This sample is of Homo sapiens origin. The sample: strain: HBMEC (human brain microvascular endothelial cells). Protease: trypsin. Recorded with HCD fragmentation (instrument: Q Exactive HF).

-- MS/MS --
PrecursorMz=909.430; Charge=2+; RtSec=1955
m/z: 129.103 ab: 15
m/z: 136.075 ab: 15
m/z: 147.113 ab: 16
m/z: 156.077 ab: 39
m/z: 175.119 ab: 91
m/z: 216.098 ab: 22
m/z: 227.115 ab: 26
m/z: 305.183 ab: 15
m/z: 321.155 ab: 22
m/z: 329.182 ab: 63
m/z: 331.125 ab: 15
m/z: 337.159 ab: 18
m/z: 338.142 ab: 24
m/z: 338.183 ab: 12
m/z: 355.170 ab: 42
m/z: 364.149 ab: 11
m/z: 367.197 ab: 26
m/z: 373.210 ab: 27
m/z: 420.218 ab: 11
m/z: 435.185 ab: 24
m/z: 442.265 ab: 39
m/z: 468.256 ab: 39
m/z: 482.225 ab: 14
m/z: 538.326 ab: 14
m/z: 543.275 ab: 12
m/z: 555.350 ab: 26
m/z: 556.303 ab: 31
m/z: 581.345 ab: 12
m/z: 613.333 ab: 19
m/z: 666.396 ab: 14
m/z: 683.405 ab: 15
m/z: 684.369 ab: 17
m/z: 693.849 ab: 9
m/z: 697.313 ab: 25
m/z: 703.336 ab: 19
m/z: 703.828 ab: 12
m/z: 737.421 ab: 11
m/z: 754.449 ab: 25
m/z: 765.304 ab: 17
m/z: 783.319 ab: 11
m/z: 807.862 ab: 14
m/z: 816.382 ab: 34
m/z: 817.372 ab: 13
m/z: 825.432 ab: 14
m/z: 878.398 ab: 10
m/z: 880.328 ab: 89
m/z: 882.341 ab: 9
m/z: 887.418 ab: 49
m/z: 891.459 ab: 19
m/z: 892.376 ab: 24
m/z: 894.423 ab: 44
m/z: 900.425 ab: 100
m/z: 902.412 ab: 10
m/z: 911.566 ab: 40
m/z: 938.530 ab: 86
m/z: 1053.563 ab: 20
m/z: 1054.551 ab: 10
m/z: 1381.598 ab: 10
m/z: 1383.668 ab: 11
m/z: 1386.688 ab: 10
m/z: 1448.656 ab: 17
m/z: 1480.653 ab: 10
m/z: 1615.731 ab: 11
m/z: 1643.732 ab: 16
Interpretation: VSPESNEDISTTVVYR plus a sodium ion in place of a proton (+21.982 Da), site not determined - 0.90
Source protein: Isoform 3 of Glutaminase kidney isoform, mitochondrial (GLS, O94925-3)
Position in protein: 575-590
Protein's organism: Homo sapiens
Neutral mass: 1816.845 Da
Peak identities:
175.119  y1
338.183  y2
825.432  y7
938.530  y8
1053.563  y9
1383.668  y12
816.382  y14++
435.185  b4
765.304  b7
880.328  b8
1381.598  b13
1480.653  b14
1643.732  b15
321.155  y2-NH3
420.218  y3-NH3
807.862  y14-NH3++
900.425  precursor-H2O++
331.125  SNE internal
136.075  imm. Y